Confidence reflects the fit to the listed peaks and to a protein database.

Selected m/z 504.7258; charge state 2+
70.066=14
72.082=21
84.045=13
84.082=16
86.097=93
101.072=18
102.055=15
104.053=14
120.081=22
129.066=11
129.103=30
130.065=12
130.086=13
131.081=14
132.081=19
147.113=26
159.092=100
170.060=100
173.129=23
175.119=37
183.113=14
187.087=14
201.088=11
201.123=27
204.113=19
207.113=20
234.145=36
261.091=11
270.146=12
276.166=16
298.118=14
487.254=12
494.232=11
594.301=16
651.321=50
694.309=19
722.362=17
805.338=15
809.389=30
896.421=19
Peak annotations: y1 at 147.11; y2 at 234.15; y4 at 494.23; y6 at 694.31; y1-H2O at 129.10; y1-NH3 at 130.09; y7-NH3 at 805.34; b2-NH3 at 298.12; imm(E-H2O) at 84.05; imm(K-NH3) at 84.08; imm(Q) at 101.07; imm(E) at 102.06; imm(M) at 104.05; imm(W) at 159.09
Best candidate: WQAEMESK
Estimated confidence: very high
PTMs: none
Formula: C43H65N11O15S
Monoisotopic mass: 1007.4382 Da
Intensity explained: 34%
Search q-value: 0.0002
Source protein: Paralemmin-1 (PALM, A0ABI8A3Z7)
Residues: 64-71
Taxon: Felis catus
Neutral mass: 1007.437 Da
Order not shown by the fragments: W1-Q2, A3-E4, M5-E6
Looks chimeric with: LSSAGGAGSFR, charge 2, m/z 505.26; its peaks: y1 at 175.12; b2 at 201.12; y6 at 594.30; y7 at 651.32; y8 at 722.36; y9 at 809.39; y10 at 896.42

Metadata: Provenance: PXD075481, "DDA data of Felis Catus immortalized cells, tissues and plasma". The origin of the sample is Felis catus. Sample details: material: brain tissue; health: healthy. Digestion of the proteins employed trypsin. Measured on Q Exactive HF (HCD).